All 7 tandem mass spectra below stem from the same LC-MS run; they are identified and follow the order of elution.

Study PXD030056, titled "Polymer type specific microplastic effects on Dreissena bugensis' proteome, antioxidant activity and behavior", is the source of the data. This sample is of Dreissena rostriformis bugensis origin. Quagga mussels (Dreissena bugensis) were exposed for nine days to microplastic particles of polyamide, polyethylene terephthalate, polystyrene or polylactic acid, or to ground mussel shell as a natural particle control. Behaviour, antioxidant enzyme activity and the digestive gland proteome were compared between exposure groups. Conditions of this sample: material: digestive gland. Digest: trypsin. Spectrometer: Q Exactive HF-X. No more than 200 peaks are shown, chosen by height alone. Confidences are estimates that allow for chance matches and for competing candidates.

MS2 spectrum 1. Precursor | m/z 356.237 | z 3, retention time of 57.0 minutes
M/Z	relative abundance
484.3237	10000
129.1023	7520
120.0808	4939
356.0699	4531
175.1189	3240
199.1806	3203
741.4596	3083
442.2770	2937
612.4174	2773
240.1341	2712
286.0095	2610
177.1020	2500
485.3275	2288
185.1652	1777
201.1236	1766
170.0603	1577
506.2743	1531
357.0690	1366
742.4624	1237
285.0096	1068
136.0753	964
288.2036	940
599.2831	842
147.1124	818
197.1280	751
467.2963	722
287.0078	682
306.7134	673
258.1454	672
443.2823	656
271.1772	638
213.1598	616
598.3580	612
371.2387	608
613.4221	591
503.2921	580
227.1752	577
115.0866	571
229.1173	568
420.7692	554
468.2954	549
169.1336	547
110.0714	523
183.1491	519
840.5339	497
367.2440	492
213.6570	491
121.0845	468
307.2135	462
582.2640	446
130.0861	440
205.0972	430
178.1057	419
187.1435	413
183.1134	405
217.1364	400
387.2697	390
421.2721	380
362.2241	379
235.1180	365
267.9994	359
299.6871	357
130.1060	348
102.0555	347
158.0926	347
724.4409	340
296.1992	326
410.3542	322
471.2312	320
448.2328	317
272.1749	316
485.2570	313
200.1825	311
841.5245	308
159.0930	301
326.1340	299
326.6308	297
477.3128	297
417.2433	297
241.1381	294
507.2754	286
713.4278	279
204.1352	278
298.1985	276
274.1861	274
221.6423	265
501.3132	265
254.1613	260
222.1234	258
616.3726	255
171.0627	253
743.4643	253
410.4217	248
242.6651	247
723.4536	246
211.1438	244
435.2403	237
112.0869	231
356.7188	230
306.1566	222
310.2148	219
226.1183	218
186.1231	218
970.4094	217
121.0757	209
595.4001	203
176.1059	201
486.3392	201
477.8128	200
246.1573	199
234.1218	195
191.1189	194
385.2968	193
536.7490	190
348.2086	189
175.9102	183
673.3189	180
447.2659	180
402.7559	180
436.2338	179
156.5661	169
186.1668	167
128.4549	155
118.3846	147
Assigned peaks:
- y1, 175.1189
- y2, 288.2036
- y3, 387.2697
- y4, 484.3237
- y4²⁺, 242.6651
- y5, 612.4174
- y5²⁺, 306.7134
- y6, 741.4596
- y6²⁺, 371.2387
- y7, 840.5339
- y7²⁺, 420.7692
- y8²⁺, 477.3128
- b2, 227.1752
- y1-NH3, 158.0926
- y2-NH3, 271.1772
- y4-NH3, 467.2963
- y5-NH3, 595.4001
- y5-NH3²⁺, 298.1985
- y6-H2O, 723.4536
- y6-NH3, 724.4409
- y6-H2O²⁺, 362.2241
- a2, 199.1806
- PVL internal, 310.2148
- immonium E, 102.0555
- immonium R-NH3, 112.0869
- a2 M+1, 200.1825
- y5²⁺ M+1, 307.2135
- y7²⁺ M+1, 421.2721
- y8²⁺ M+1, 477.8128
- y4 M+1, 485.3275
- y5 M+1, 613.4221
- y6 M+1, 742.4624
- y6 M+2, 743.4643
Interpretation: IIVEKPVLR
Confidence in the match: confident
Protein: Uncharacterized protein (DPMN_007256, A0A9D4MY60)
Measured neutral mass: 1065.689 Da

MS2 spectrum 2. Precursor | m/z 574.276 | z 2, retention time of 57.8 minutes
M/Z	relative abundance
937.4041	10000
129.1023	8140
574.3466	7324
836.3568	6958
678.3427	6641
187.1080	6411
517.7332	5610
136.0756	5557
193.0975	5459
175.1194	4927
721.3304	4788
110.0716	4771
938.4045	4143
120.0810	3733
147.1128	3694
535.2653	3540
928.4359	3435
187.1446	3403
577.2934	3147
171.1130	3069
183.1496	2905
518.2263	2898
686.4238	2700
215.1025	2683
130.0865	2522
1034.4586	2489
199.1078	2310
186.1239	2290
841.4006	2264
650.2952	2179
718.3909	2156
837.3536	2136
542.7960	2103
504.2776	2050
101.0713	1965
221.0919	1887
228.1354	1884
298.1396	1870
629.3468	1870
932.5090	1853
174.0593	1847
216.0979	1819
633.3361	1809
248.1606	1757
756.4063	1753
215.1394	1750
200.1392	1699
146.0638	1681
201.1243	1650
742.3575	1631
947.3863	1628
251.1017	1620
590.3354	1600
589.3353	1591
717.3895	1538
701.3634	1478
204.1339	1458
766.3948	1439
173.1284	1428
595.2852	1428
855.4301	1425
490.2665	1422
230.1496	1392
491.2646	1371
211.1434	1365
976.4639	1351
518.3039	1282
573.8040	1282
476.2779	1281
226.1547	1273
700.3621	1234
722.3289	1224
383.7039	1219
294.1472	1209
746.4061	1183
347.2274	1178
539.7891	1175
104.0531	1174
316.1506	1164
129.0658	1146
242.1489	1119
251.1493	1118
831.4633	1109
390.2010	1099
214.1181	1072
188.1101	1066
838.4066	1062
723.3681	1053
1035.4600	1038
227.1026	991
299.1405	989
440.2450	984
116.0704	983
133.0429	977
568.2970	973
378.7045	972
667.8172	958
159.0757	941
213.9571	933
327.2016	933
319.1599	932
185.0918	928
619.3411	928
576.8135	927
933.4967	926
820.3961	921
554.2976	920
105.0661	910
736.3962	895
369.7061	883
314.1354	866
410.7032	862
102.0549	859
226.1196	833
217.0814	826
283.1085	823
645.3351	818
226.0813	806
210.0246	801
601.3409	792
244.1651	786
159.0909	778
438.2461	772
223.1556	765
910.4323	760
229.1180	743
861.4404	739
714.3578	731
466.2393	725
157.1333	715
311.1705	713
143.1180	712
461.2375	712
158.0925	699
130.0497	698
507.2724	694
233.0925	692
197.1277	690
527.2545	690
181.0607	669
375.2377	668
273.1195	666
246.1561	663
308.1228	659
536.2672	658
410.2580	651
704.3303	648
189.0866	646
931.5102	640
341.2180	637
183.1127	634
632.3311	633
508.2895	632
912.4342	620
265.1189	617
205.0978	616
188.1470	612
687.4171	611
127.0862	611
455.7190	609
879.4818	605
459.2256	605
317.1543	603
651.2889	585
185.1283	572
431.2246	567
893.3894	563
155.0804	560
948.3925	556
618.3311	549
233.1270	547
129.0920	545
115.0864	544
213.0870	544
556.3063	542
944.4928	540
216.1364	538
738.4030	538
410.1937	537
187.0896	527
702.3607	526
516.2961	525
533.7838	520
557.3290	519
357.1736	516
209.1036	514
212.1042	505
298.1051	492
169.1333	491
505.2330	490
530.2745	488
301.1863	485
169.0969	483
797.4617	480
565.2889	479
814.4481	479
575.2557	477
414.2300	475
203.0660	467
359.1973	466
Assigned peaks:
- y1, 175.1194
- y3, 375.2377
- y4, 535.2653
- y5, 650.2952
- y6, 721.3304
- y7, 836.3568
- y8, 937.4041
- y9, 1034.4586
- y9²⁺, 517.7332
- b2, 211.1434
- y1-NH3, 158.0925
- a2, 183.1496
- PTD internal, 314.1354
- immonium C(cam), 133.0429
- y4 M+1, 536.2672
- y6 M+1, 722.3289
- y7 M+1, 837.3536
- y8 M+1, 938.4045
- y9 M+1, 1035.4600
Interpretation: LPTDADC(+57.02)SLR
Confidence in the match: confident
Protein: Aromatic-L-amino-acid decarboxylase (DPMN_151656, A0A9D4J360)
Position in protein: 209-218
Measured neutral mass: 1146.537 Da

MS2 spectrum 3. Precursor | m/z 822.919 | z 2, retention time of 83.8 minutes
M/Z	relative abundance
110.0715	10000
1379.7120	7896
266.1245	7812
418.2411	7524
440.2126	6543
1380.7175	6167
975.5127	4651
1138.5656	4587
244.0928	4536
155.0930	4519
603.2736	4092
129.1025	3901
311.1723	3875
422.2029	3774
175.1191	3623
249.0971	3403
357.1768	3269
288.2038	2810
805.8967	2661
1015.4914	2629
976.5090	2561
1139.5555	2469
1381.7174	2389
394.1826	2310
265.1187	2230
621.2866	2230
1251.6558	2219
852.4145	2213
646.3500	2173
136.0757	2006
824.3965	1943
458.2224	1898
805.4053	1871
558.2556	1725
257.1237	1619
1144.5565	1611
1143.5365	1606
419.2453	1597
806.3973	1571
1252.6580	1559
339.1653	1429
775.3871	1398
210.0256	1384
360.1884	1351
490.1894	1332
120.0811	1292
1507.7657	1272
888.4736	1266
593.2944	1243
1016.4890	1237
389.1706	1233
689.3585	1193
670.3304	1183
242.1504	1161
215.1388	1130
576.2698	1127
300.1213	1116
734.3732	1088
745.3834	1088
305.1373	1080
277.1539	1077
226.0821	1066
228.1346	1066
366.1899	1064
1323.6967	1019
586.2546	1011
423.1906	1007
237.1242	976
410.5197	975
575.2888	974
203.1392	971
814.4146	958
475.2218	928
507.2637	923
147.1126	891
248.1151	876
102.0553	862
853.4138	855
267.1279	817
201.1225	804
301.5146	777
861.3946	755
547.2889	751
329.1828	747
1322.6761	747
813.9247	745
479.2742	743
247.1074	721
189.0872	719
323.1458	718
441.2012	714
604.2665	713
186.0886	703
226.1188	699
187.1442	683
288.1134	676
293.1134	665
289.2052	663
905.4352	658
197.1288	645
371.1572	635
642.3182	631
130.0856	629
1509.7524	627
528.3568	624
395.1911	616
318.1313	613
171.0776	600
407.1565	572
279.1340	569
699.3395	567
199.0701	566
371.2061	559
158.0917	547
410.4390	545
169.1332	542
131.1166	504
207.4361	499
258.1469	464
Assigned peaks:
- y1, 175.1191
- y4, 418.2411
- y6, 646.3500
- y7, 775.3871
- y8, 888.4736
- y9, 975.5127
- y10, 1138.5656
- y11, 1251.6558
- y12, 1322.6761
- y13, 1379.7120
- y14, 1507.7657
- b2, 266.1245
- b3, 323.1458
- b4, 394.1826
- b5, 507.2637
- b6, 670.3304
- y1-NH3, 158.0917
- y14-H2O²⁺, 745.3834
- b2-H2O, 248.1151
- b2-NH3, 249.0971
- b3-H2O, 305.1373
- a4, 366.1899
- a5, 479.2742
- parent-H2O²⁺, 813.9247
- parent-NH3²⁺, 814.4146
- GAL internal, 242.1504
- QGA internal, 257.1237
- immonium E, 102.0553
- immonium H, 110.0715
- immonium Y, 136.0757
- b2 M+1, 267.1279
- y4 M+1, 419.2453
- y9 M+1, 976.5090
- y11 M+1, 1252.6580
- y13 M+1, 1380.7175
- y13 M+2, 1381.7174
Interpretation: HQGALYSLELDGSVR
Confidence in the match: confident
Protein: Regucalcin (DPMN_192708, A0A9D4BFX8)
Position in protein: 127-141
Measured neutral mass: 1643.823 Da

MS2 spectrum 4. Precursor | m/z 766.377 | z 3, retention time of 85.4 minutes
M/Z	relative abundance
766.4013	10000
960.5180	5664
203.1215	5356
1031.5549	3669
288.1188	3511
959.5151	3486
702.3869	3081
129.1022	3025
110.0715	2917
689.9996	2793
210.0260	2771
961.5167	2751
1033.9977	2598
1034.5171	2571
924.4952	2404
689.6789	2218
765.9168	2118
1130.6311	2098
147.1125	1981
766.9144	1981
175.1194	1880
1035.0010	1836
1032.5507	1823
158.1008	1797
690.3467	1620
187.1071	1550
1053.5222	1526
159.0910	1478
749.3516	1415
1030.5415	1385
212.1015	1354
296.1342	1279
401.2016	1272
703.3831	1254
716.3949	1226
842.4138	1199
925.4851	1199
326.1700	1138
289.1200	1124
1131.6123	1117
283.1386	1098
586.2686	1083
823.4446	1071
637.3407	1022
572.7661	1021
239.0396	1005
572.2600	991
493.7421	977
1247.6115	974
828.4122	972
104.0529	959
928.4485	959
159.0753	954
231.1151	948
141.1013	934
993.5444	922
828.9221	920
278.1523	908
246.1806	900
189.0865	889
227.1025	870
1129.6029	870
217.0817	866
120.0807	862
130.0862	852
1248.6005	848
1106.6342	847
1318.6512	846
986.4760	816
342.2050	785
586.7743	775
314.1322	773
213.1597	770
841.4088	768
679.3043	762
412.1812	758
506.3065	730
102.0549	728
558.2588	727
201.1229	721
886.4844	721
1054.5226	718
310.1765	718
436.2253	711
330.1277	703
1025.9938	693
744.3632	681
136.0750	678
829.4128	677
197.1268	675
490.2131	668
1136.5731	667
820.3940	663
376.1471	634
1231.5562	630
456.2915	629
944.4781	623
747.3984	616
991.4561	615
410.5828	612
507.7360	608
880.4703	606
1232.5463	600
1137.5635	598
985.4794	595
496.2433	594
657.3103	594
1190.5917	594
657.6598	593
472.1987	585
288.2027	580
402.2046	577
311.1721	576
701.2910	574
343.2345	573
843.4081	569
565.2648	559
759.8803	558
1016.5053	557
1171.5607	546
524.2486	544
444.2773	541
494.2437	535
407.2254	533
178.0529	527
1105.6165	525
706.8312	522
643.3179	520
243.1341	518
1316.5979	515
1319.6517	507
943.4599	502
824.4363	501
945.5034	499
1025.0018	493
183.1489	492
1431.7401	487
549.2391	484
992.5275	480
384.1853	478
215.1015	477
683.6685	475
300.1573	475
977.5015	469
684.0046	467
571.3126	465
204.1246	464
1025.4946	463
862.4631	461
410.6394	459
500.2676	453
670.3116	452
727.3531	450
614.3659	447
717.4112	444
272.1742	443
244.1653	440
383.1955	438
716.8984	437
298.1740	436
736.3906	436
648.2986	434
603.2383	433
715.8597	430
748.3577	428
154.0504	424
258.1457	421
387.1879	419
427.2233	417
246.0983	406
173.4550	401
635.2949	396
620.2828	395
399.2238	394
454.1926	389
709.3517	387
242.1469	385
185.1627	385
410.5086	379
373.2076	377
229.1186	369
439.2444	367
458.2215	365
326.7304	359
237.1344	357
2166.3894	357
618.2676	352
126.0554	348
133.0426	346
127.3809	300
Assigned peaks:
- y1, 175.1194
- y2, 288.2027
- y4, 506.3065
- y5, 637.3407
- y7, 823.4446
- y8, 924.4952
- y9, 1053.5222
- y10, 1190.5917
- y11, 1247.6115
- y12, 1318.6512
- y13, 1431.7401
- y14²⁺, 759.8803
- y15²⁺, 828.4122
- y17²⁺, 928.4485
- y18²⁺, 985.4794
- y19²⁺, 1033.9977
- b2, 231.1151
- y3-NH3, 342.2050
- y19-H2O²⁺, 1025.0018
- a2, 203.1215
- LAG internal, 242.1469
- PNA internal, 283.1386
- VPN internal, 311.1721
- PNAE internal, 412.1812
- PNAEH internal, 549.2391
- immonium E, 102.0549
- immonium M, 104.0529
- immonium H, 110.0715
- immonium F, 120.0807
- a2 M+1, 204.1246
- y19-H2O²⁺ M+1, 1025.4946
- y19-H2O²⁺ M+2, 1025.9938
- y9 M+1, 1054.5226
- y12 M+1, 1319.6517
Interpretation: MVPNAEHSLAGHETSVMFAIR
Confidence in the match: confident
Protein: Uncharacterized protein (DPMN_035209, A0A9D4RKT3)
Position in protein: 308-328
Measured neutral mass: 2296.109 Da

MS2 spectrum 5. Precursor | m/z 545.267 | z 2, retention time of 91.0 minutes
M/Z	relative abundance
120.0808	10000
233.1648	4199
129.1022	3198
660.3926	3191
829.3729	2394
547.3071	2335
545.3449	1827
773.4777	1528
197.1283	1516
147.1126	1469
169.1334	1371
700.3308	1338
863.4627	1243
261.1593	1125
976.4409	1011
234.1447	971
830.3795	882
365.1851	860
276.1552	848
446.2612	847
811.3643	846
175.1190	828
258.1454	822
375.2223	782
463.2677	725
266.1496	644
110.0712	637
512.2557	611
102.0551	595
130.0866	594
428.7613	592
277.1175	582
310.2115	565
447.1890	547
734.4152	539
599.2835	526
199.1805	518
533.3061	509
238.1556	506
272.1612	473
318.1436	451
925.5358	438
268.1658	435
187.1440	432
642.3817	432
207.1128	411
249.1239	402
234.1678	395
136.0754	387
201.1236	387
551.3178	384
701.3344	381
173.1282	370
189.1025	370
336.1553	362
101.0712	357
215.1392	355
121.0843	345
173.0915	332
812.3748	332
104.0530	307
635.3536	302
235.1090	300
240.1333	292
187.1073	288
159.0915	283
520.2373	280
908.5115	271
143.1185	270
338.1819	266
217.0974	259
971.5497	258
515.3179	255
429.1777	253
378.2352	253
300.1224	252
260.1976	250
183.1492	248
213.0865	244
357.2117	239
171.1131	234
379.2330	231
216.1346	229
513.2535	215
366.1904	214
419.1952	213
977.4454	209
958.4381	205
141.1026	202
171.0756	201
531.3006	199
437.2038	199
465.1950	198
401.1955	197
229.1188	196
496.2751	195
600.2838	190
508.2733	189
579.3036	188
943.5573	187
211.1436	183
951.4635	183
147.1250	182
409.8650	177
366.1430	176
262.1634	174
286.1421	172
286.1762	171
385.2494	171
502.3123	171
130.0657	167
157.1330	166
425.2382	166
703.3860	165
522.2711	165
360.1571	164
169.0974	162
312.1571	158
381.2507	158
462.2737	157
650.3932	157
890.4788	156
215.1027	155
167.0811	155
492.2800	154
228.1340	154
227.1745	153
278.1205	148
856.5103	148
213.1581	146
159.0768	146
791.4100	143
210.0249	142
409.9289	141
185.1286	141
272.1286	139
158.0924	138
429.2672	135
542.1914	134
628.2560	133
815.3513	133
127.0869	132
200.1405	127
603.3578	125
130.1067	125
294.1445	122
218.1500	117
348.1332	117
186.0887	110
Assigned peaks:
- y1, 147.1126
- y2, 234.1447
- y3, 365.1851
- y4, 512.2557
- y5, 599.2835
- y6, 700.3308
- y7, 829.3729
- y8, 976.4409
- b2, 261.1593
- y1-H2O, 129.1022
- y1-NH3, 130.0866
- y2-H2O, 216.1346
- y7-H2O, 811.3643
- y8-H2O, 958.4381
- a2, 233.1648
- TSF-H2O internal, 318.1436
- TSF internal, 336.1553
- FETS internal, 465.1950
- immonium E, 102.0551
- immonium M, 104.0530
- immonium F, 120.0808
- immonium F M+1, 121.0843
- y1-H2O M+1, 130.1067
- a2 M+1, 234.1678
- b2 M+1, 262.1634
- y3 M+1, 366.1904
- y5 M+1, 600.2838
- y6 M+1, 701.3344
- y7-H2O M+1, 812.3748
- y7 M+1, 830.3795
- y8 M+1, 977.4454
Interpretation: LFETSFMSK
Confidence in the match: confident
Measured neutral mass: 1088.519 Da

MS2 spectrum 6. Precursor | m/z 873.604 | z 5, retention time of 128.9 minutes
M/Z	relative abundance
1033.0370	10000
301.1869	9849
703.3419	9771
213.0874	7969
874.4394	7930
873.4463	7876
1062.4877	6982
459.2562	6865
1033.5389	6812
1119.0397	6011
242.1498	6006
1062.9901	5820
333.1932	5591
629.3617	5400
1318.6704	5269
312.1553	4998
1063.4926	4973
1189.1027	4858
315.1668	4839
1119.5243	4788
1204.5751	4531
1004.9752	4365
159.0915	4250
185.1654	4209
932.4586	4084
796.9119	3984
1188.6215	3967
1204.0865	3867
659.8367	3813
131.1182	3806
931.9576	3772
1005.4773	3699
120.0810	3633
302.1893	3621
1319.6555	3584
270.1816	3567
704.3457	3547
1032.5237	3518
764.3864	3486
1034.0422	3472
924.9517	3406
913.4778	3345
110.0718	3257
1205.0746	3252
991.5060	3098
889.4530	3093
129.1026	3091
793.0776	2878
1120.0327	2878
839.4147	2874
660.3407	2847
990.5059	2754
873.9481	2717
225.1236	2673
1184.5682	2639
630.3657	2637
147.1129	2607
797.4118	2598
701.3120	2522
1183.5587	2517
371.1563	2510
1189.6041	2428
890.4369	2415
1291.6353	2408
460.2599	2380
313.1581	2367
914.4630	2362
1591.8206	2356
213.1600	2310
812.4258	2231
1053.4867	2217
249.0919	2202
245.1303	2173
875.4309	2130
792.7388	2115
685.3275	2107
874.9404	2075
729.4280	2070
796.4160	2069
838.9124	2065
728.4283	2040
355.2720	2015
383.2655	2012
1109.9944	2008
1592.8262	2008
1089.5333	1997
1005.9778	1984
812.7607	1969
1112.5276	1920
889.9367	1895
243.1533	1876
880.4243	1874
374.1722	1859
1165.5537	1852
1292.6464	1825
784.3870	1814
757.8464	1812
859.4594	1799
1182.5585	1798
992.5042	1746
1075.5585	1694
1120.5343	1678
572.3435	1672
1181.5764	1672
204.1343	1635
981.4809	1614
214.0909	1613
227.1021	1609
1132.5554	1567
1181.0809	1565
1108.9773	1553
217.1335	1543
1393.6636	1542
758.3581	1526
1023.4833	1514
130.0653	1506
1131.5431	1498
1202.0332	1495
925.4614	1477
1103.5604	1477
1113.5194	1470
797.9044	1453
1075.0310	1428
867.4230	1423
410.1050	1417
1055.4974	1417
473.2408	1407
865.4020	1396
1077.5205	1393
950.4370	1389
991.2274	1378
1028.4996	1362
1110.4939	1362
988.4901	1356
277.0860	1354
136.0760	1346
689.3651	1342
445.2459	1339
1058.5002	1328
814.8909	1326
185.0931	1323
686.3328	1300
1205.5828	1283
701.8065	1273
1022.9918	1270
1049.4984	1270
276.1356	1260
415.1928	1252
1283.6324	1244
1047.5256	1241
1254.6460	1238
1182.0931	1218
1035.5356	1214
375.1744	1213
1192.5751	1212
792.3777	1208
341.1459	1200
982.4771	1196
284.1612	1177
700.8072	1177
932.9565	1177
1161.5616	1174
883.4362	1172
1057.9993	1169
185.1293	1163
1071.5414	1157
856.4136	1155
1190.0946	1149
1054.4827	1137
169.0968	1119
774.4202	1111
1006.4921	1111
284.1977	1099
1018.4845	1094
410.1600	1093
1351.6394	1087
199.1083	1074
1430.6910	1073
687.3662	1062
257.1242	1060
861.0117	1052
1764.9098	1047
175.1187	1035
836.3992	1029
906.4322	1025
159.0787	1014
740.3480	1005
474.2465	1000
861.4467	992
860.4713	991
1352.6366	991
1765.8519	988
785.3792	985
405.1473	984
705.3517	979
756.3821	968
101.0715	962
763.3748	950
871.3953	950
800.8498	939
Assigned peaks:
- y1, 147.1129
- y2, 333.1932
- y6, 703.3419
- y8, 913.4778
- y9, 1028.4996
- y10, 1165.5537
- y12, 1351.6394
- y13²⁺, 740.3480
- y17²⁺, 931.9576
- y18²⁺, 981.4809
- y20²⁺, 1131.5431
- y21²⁺, 1181.0809
- b2, 277.0860
- b3, 405.1473
- b19²⁺, 1108.9773
- b20²⁺, 1202.0332
- y1-H2O, 129.1026
- y6-H2O, 685.3275
- b2-CH4SO, 213.0874
- b3-CH4SO, 341.1459
- a2, 249.0919
- immonium Q, 101.0715
- immonium H, 110.0718
- immonium Y, 136.0760
- immonium W, 159.0915
- b2-CH4SO M+1, 214.0909
- y6-H2O M+1, 686.3328
- y6 M+1, 704.3457
- y6 M+2, 705.3517
- y17²⁺ M+1, 932.4586
- y17²⁺ M+2, 932.9565
- y21²⁺ M+1, 1181.5764
- y12 M+1, 1352.6366
Interpretation: M(+15.99)EQNYDREEEAGTPTHVVNWVNGVLQGEHDPIPGTDWK
Confidence in the match: probable
Protein: Calponin-homology (CH) domain-containing protein (DPMN_010357, A0A9D4S1G5)
Position in protein: 20-57
Measured neutral mass: 4362.984 Da

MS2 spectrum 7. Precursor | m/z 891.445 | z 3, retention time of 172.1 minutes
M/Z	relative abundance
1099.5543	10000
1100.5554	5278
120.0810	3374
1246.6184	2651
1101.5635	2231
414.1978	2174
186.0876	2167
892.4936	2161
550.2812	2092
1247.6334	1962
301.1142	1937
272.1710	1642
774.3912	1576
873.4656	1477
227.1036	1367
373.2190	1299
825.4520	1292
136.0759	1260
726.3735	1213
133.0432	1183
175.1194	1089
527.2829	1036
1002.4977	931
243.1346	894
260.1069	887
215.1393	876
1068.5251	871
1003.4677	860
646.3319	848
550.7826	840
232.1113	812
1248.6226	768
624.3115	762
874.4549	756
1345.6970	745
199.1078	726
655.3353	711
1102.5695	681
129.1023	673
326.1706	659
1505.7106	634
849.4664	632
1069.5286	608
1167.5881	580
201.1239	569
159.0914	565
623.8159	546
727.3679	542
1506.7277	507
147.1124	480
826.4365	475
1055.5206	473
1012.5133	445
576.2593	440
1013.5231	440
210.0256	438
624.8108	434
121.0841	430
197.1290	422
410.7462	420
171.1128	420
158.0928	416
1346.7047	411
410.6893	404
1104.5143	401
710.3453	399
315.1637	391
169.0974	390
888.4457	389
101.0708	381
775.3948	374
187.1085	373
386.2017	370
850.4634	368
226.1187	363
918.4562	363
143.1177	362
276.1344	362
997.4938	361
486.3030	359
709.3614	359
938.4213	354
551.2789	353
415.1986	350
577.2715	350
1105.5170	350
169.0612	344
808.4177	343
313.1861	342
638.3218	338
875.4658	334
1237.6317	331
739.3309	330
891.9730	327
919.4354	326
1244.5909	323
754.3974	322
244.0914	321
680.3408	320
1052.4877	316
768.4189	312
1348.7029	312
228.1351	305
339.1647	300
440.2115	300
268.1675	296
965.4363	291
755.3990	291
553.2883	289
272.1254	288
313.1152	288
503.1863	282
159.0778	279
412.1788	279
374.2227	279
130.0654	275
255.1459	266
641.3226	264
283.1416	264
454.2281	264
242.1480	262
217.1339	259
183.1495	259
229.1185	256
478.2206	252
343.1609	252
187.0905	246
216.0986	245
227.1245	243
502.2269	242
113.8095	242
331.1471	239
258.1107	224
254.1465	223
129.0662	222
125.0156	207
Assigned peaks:
- y1, 175.1194
- y2, 272.1710
- y3, 373.2190
- y4, 486.3030
- y5, 646.3319
- y6, 774.3912
- y7, 873.4656
- y8, 1002.4977
- y9, 1099.5543
- y9²⁺, 550.2812
- y10, 1246.6184
- y10²⁺, 623.8159
- y11, 1345.6970
- y12, 1505.7106
- b2, 186.0876
- b3, 301.1142
- b4, 414.1978
- b5, 527.2829
- b6, 655.3353
- b7, 726.3735
- b8, 825.4520
- b10, 997.4938
- b11, 1068.5251
- b12, 1167.5881
- y2-NH3, 255.1459
- b2-NH3, 169.0612
- b6-NH3, 638.3218
- b7-NH3, 709.3614
- b8-NH3, 808.4177
- a2, 158.0928
- a4, 386.2017
- AV-CO internal, 143.1177
- AV internal, 171.1128
- LT-H2O internal, 197.1290
- TP internal, 199.1078
- DI-CO internal, 201.1239
- LT internal, 215.1393
- PE internal, 227.1036
- VQ internal, 228.1351
- DI internal, 229.1185
- VC(+57.02)-CO internal, 232.1113
- IQ internal, 242.1480
- GDA internal, 244.0914
- VC(+57.02) internal, 260.1069
- VGD internal, 272.1254
- IQA internal, 313.1861
- PEV internal, 326.1706
- AVGD internal, 343.1609
- PEVQ internal, 454.2281
- immonium Q, 101.0708
- immonium F, 120.0810
- immonium C(cam), 133.0432
- immonium F M+1, 121.0841
- b2 M+1, 187.0905
- y3 M+1, 374.2227
- b4 M+1, 415.1986
- y9²⁺ M+1, 550.7826
- y9²⁺ M+2, 551.2789
- y6 M+1, 775.3948
- b11 M+1, 1069.5286
- y9 M+1, 1100.5554
- y9 M+2, 1101.5635
- y9 M+3, 1102.5695
- y11 M+1, 1346.7047
Interpretation: NADIIQAVGDAVC(+57.02)VFPEVQC(+57.02)LTPR
Confidence in the match: confident
Protein: FACT complex subunit SSRP1 (DPMN_015261, A0A9D4N7F8)
Position in protein: 189-212
Measured neutral mass: 2671.313 Da